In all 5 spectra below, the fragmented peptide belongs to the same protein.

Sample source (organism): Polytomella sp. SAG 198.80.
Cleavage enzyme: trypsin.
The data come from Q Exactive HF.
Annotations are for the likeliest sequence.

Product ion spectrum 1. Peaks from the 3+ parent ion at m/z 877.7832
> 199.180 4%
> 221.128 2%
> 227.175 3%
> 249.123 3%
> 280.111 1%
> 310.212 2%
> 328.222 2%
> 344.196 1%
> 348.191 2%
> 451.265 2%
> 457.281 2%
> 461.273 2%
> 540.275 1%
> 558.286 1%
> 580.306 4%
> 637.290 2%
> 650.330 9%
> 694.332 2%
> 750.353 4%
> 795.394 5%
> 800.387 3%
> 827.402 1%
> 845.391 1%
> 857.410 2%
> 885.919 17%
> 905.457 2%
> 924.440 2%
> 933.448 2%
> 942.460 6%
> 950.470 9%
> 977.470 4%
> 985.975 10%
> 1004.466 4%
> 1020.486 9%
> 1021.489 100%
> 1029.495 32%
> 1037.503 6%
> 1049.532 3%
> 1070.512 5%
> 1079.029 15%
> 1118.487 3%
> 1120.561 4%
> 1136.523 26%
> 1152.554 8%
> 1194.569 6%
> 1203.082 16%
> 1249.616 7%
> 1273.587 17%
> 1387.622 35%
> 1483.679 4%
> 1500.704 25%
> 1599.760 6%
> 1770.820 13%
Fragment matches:
- 451.265: y(3)
- 580.306: y(4)
- 795.394: y(6)
- 924.440: y(7)
- 1021.489: y(8)
- 1136.523: y(9)
- 1273.587: y(10)
- 637.290: y(10)++
- 1387.622: y(11)
- 1500.704: y(12)
- 1599.760: y(13)
- 800.387: y(13)++
- 857.410: y(14)++
- 1770.820: y(15)
- 885.919: y(15)++
- 942.460: y(16)++
- 985.975: y(17)++
- 1029.495: y(18)++
- 1079.029: y(19)++
- 1152.554: y(20)++
- 1203.082: y(21)++
- 227.175: b(2)
- 328.222: b(3)
- 1004.466: y(8)-NH3
- 1483.679: y(12)-NH3
- 933.448: y(16)-H2O++
- 977.470: y(17)-NH3++
- 1020.486: y(18)-H2O++
- 1070.512: y(19)-NH3++
- 1194.569: y(21)-NH3++
- 310.212: b(3)-H2O
- 457.281: b(4)-H2O
- 199.180: a(2)
- 221.128: internal TF-CO
- 249.123: internal TF
- 348.191: internal TFV
- 461.273: internal ITFV
Hits:
1. IITFVSSIGNVINHDPETNEYLR 0.99

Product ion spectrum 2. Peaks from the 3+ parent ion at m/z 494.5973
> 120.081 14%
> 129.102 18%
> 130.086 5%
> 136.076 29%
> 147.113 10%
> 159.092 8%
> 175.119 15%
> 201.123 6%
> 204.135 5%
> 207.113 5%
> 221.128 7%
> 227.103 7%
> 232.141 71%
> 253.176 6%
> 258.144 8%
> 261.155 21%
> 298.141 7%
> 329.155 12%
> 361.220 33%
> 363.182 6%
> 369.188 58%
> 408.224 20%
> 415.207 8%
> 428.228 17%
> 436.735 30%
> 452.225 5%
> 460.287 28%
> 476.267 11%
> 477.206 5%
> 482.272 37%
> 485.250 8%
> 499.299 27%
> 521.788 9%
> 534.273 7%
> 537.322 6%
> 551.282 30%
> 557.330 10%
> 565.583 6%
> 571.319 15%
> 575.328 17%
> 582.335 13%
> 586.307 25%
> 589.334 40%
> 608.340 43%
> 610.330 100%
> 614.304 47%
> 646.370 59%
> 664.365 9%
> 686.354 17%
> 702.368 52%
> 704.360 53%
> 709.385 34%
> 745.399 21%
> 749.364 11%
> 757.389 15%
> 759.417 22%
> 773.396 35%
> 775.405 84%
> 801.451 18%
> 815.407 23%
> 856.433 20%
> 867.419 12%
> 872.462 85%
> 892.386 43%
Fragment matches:
- 147.113: y(1)
- 204.135: y(2)
- 261.155: y(3)
- 408.224: y(4)
- 608.340: y(6)
- 709.385: y(7)
- 369.188: b(3)
- 482.272: b(4)
- 610.330: b(5)
- 773.396: b(6)
- 129.102: y(1)-H2O
- 130.086: y(1)-NH3
- 856.433: b(7)-H2O
- 582.335: a(5)
- 745.399: a(6)
- 120.081: F immonium
- 136.076: Y immonium
Hits:
1. RPDIQYTISFGGK 0.99

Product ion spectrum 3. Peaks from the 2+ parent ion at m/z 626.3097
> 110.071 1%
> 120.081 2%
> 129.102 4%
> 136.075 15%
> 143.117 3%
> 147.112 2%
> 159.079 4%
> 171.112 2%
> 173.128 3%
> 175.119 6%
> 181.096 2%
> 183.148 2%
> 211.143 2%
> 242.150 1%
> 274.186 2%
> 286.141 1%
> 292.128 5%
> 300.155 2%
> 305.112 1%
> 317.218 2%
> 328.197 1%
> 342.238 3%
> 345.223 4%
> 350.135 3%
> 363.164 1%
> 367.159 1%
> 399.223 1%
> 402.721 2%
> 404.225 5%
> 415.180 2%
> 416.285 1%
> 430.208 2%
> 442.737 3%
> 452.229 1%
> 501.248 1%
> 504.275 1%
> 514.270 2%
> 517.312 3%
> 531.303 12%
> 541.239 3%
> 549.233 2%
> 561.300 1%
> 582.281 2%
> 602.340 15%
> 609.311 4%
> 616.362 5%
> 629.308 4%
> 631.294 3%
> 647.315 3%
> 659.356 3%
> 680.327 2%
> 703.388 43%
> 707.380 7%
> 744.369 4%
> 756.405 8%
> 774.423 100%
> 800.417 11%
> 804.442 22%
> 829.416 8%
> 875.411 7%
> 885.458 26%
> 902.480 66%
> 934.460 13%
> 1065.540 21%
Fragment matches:
- 175.119: y(1)
- 274.186: y(2)
- 345.223: y(3)
- 531.303: y(4)
- 602.340: y(5)
- 703.388: y(6)
- 774.423: y(7)
- 902.480: y(8)
- 1065.540: y(9)
- 350.135: b(3)
- 549.233: b(5)
- 328.197: y(3)-NH3
- 514.270: y(4)-NH3
- 756.405: y(7)-H2O
- 885.458: y(8)-NH3
- 442.737: y(8)-H2O++
- 159.079: a(2)
- 143.117: internal AV-CO
- 171.112: internal AV
- 292.128: internal YQ
- 363.164: internal AYQ
- 430.208: internal ATAW
- 136.075: Y immonium
Hits:
1. DAYQATAWAVR 0.99

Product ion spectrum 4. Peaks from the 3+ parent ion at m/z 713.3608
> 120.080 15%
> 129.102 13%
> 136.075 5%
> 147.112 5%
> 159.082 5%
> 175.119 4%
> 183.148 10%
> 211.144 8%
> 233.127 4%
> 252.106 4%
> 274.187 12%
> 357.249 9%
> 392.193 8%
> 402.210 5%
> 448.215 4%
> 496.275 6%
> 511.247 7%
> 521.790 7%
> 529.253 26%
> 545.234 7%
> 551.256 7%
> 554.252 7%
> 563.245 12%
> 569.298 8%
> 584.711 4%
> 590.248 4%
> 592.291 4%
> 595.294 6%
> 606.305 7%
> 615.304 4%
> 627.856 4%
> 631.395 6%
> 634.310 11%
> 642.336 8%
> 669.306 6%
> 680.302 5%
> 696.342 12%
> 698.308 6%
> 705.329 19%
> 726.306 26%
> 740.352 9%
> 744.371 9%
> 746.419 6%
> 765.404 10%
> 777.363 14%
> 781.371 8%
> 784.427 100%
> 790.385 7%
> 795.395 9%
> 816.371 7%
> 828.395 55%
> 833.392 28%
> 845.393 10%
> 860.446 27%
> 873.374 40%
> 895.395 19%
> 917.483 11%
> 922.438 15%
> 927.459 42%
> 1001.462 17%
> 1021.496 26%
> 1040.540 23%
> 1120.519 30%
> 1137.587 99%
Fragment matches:
- 147.112: y(1)
- 392.193: y(3)
- 529.253: y(4)
- 642.336: y(5)
- 828.395: y(7)
- 927.459: y(8)
- 1040.540: y(9)
- 1137.587: y(10)
- 569.298: y(10)++
- 448.215: b(4)
- 563.245: b(5)
- 726.306: b(6)
- 873.374: b(7)
- 1001.462: b(8)
- 606.305: b(10)++
- 129.102: y(1)-H2O
- 696.342: y(6)-NH3
- 545.234: b(5)-H2O
- 740.352: b(13)-NH3++
- 922.438: b(16)-NH3++
- 698.308: a(6)
- 183.148: internal PL-CO
- 211.144: internal PL
- 252.106: internal HN
- 496.275: internal PLVDA
- 554.252: internal KDYF
- 120.080: F immonium
- 136.075: Y immonium
Hits:
1. FGDKDYFKPLVDAIHNMK 0.99

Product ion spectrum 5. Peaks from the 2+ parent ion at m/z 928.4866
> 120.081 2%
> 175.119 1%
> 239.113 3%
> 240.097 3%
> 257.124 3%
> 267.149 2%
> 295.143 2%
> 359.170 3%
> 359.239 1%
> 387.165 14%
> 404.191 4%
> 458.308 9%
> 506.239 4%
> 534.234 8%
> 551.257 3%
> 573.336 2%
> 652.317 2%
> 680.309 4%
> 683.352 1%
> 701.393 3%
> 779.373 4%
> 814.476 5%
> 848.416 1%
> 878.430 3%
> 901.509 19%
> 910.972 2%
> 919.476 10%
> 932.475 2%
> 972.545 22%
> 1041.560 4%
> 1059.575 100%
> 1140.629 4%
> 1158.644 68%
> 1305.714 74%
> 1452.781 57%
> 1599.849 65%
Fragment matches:
- 175.119: y(1)
- 359.239: y(3)
- 458.308: y(4)
- 573.336: y(5)
- 701.393: y(6)
- 814.476: y(7)
- 901.509: y(8)
- 972.545: y(9)
- 1059.575: y(10)
- 1158.644: y(11)
- 1305.714: y(12)
- 1452.781: y(13)
- 1599.849: y(14)
- 257.124: b(2)
- 404.191: b(3)
- 551.257: b(4)
- 1041.560: y(10)-H2O
- 1140.629: y(11)-H2O
- 239.113: b(2)-H2O
- 240.097: b(2)-NH3
- 387.165: b(3)-NH3
- 534.234: b(4)-NH3
- 919.476: precursor-H2O++
- 267.149: internal FF-CO
- 295.143: internal FF
- 120.081: F immonium
Hits:
1. QQFFFVSASIQDVLAR 0.99

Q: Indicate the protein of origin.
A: Alpha-1,4 glucan phosphorylase (PPAR00522_LOCUS10682, A0A7S0V133, Polytomella parva).

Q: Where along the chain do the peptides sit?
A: DAYQATAWAVR (84-94), RPDIQYTISFGGK (228-240), QQFFFVSASIQDVLAR (335-350), IITFVSSIGNVINHDPETNEYLR (666-688), FGDKDYFKPLVDAIHNMK (793-810).

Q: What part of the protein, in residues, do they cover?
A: 9%, that is 81 of 879 residues.